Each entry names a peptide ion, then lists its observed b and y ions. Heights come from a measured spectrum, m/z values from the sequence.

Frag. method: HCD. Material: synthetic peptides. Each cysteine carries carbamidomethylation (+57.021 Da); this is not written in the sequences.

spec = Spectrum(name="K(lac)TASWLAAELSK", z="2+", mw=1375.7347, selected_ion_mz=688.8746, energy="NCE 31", peaks={147.113: (48, "y1"), 234.145: (39, "y2"), 302.171: (84, "b2"), 347.229: (29, "y3"), 373.208: (50, "b3"), 380.205: (4, "b6^2"), 415.724: (2, "b7^2"), 460.240: (20, "b4"), 476.271: (57, "y4"), 547.309: (49, "y5"), 618.346: (75, "y6"), 646.320: (2, "b5"), 731.430: (53, "y7"), 759.404: (6, "b6"), 830.441: (4, "b7"), 901.478: (1, "b8"), 917.509: (45, "y8"), 1004.541: (51, "y9"), 1075.578: (100, "y10"), 1176.626: (40, "y11")})

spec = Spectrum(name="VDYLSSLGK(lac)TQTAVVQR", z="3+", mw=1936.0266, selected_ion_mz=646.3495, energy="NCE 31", peaks={175.119: (100, "y1"), 215.103: (39, "b2"), 251.161: (8, "y4^2"), 286.679: (5, "y5^2"), 303.178: (43, "y2"), 378.166: (66, "b3"), 401.233: (12, "y7^2"), 402.246: (66, "y3"), 451.756: (3, "y8^2"), 491.250: (5, "b4"), 501.314: (54, "y4"), 551.814: (5, "y9^2"), 568.795: (1, "b10^2"), 572.352: (42, "y5"), 578.282: (7, "b5"), 636.867: (5, "y11^2"), 665.314: (4, "b6"), 673.399: (83, "y6"), 718.867: (2, "b13^2"), 768.401: (1, "b14^2"), 778.398: (4, "b7"), 801.458: (49, "y7"), 835.420: (7, "b8"), 881.965: (1, "b16^2"), 902.505: (58, "y8"), 1035.536: (5, "b9"), 1102.621: (9, "y9"), 1159.643: (13, "y10"), 1359.759: (2, "y12")})

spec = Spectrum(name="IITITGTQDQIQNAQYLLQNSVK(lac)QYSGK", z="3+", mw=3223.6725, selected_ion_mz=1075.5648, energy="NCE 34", peaks={147.113: (16, "y1"), 204.134: (47, "y2"), 227.175: (59, "b2"), 291.166: (83, "y3"), 328.223: (68, "b3"), 441.307: (20, "b4"), 454.230: (84, "y4"), 542.355: (16, "b5"), 582.288: (63, "y5"), 599.376: (5, "b6"), 662.349: (3, "y11^2"), 700.424: (6, "b7"), 782.404: (100, "y6"), 828.483: (4, "b8"), 864.452: (3, "y14^2"), 881.473: (28, "y7"), 943.509: (10, "b9"), 968.505: (59, "y8"), 1071.568: (27, "b10"), 1082.548: (82, "y9"), 1184.652: (17, "b11"), 1210.606: (54, "y10"), 1312.711: (7, "b12"), 1323.690: (65, "y11"), 1436.774: (31, "y12"), 1497.791: (11, "b14"), 1599.838: (23, "y13"), 1727.896: (5, "y14")})

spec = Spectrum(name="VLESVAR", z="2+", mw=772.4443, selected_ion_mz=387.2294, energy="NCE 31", peaks={175.119: (16, "y1"), 213.160: (30, "b2"), 216.632: (1, "y4^2"), 246.156: (6, "y2"), 337.695: (3, "y6^2"), 342.202: (2, "b3"), 345.224: (5, "y3"), 429.234: (1, "b4"), 432.257: (39, "y4"), 528.303: (1, "b5"), 561.299: (100, "y5"), 599.340: (1, "b6"), 674.383: (34, "y6")})

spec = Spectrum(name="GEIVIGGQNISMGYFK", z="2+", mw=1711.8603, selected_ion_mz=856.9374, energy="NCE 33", peaks={147.113: (10, "y1"), 187.071: (31, "b2"), 294.181: (16, "y2"), 300.155: (100, "b3"), 399.224: (32, "b4"), 457.245: (12, "y3"), 512.308: (2, "b5"), 514.266: (22, "y4"), 626.351: (1, "b7"), 645.307: (15, "y5"), 657.829: (1, "y12^2"), 732.339: (37, "y6"), 828.427: (3, "y15^2"), 845.423: (8, "y7"), 868.452: (1, "b9"), 959.466: (11, "y8"), 981.536: (2, "b10"), 1087.524: (3, "y9"), 1144.546: (15, "y10"), 1201.567: (68, "y11"), 1314.651: (31, "y12"), 1413.719: (6, "y13"), 1526.804: (1, "y14")})

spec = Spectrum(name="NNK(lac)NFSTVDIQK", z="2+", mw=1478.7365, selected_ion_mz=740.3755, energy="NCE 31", peaks={147.113: (61, "y1"), 229.093: (47, "b2"), 275.171: (48, "y2"), 388.255: (41, "y3"), 389.180: (4, "b6^2"), 429.209: (100, "b3"), 469.253: (1, "y8^2"), 503.282: (61, "y4"), 543.252: (12, "b4"), 602.351: (25, "y5"), 626.333: (7, "y10^2"), 683.354: (1, "y11^2"), 690.321: (9, "b5"), 703.398: (42, "y6"), 777.353: (4, "b6"), 790.430: (75, "y7"), 878.400: (1, "b7"), 937.499: (49, "y8"), 977.469: (3, "b8"), 1051.542: (64, "y9"), 1205.580: (1, "b10"), 1251.658: (32, "y10"), 1333.638: (1, "b11"), 1365.701: (1, "y11")})

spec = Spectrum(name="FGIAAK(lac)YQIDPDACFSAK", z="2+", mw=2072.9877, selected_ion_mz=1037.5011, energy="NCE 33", peaks={147.113: (44, "y1"), 205.097: (54, "b2"), 218.150: (27, "y2"), 305.182: (54, "y3"), 318.181: (100, "b3"), 389.218: (64, "b4"), 452.250: (56, "y4"), 460.255: (47, "b5"), 660.372: (39, "b6")})

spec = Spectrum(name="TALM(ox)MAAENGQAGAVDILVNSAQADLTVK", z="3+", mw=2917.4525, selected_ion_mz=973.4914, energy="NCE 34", peaks={147.113: (93, "y1"), 173.092: (36, "b2"), 286.176: (54, "b3"), 347.229: (25, "y3"), 460.313: (22, "y4"), 575.340: (17, "y5"), 845.473: (29, "y8"), 932.505: (24, "y9"), 949.412: (43, "b9"), 1006.433: (100, "b10"), 1046.548: (61, "y10"), 1134.492: (30, "b11"), 1145.616: (41, "y11"), 1258.700: (41, "y12")})

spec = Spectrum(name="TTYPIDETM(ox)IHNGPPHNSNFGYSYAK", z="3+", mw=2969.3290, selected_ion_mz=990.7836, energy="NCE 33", peaks={147.113: (50, "y1"), 203.103: (100, "b2"), 218.150: (54, "y2"), 381.213: (37, "y3"), 468.245: (83, "y4"), 688.330: (39, "y6"), 741.344: (32, "y13^2"), 769.855: (17, "y14^2"), 835.398: (42, "y7"), 895.406: (59, "y16^2"), 951.948: (24, "y17^2"), 1036.473: (47, "y9"), 1075.989: (25, "y19^2"), 1150.516: (54, "y10"), 1198.024: (47, "y21^2"), 1287.575: (32, "y11"), 1295.569: (31, "b23^2"), 1303.092: (38, "y23^2"), 1384.624: (36, "y24^2"), 1384.628: (36, "y12"), 1481.681: (53, "y13"), 1538.702: (42, "y14"), 1652.745: (25, "y15")})

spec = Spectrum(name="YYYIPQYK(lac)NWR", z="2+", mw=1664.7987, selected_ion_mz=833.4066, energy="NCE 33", peaks={175.119: (4, "y1"), 327.134: (62, "b2"), 361.198: (1, "y2"), 419.714: (1, "y5^2"), 475.241: (2, "y3"), 490.197: (15, "b3"), 532.270: (8, "y7^2"), 675.357: (2, "y4"), 838.421: (8, "y5"), 966.479: (4, "y6"), 1063.532: (100, "y7"), 1176.616: (7, "y8"), 1339.679: (8, "y9"), 1502.743: (1, "y10")})

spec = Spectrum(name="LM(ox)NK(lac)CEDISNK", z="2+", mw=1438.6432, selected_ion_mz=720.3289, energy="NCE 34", peaks={147.113: (76, "y1"), 261.127: (77, "b2"), 261.156: (51, "y2"), 348.188: (100, "y3"), 461.272: (59, "y4")})

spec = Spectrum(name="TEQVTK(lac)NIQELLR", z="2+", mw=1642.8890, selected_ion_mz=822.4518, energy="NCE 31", peaks={175.119: (72, "y1"), 231.098: (52, "b2"), 288.203: (35, "y2"), 359.156: (70, "b3"), 380.198: (3, "b6^2"), 386.240: (4, "y6^2"), 401.287: (10, "y3"), 443.261: (1, "y7^2"), 458.225: (18, "b4"), 530.330: (18, "y4"), 559.272: (7, "b5"), 658.388: (41, "y5"), 707.407: (2, "y11^2"), 771.472: (15, "y6"), 873.431: (12, "b7"), 885.515: (56, "y7"), 1085.631: (35, "y8"), 1186.679: (100, "y9"), 1243.616: (2, "b10"), 1285.747: (25, "y10"), 1413.806: (11, "y11")})